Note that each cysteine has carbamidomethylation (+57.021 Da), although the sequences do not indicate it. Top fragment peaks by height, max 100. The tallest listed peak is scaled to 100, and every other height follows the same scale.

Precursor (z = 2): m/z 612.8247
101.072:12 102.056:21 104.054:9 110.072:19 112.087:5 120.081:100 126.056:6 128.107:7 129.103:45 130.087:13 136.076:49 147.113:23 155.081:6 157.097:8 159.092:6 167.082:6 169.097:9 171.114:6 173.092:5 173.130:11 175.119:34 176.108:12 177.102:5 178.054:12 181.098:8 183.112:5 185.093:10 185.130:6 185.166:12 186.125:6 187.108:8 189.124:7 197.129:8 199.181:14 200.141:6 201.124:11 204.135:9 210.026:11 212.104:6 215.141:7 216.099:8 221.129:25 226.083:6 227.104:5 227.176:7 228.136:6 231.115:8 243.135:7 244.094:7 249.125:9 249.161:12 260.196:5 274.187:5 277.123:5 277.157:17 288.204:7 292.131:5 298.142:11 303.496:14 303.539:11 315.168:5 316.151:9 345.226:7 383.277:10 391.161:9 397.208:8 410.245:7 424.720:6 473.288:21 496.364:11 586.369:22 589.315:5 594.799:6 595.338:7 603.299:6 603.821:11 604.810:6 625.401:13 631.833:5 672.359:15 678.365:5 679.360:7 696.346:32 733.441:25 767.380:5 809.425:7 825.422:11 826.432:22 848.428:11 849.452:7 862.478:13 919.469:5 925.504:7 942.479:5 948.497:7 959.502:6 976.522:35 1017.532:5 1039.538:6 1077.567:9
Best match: FTNEFINAIR (99%)
Mods: none
Formula: C56H85N15O16
Calculated monoisotopic mass: 1223.6299 Da
Error: +4.1 ppm
Explained intensity: 31%
Bonds covered: 8 of 9
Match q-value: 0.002
Fragment matches:
102.056 → immonium E
112.087 → immonium R-NH3
120.081 → immonium F
175.119 → y1
221.129 → a2
231.115 → b2-H2O
249.125 → b2
288.204 → y2
391.161 → int(NEF)
473.288 → y4
586.369 → y5
603.821 → prec-H2O++
733.441 → y6
862.478 → y7
959.502 → y8-NH3
976.522 → y8
1077.567 → y9

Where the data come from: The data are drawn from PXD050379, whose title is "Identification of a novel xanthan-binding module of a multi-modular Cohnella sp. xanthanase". Source species: Cohnella sp. Conditions of this sample: strain: 56 VKM B-36720; genome: JAZDQE000000000; material: culture supernatant (secretome); extract: in-gel tryptic digest. The digest was prepared with trypsin. Setup: Q Exactive HF, HCD.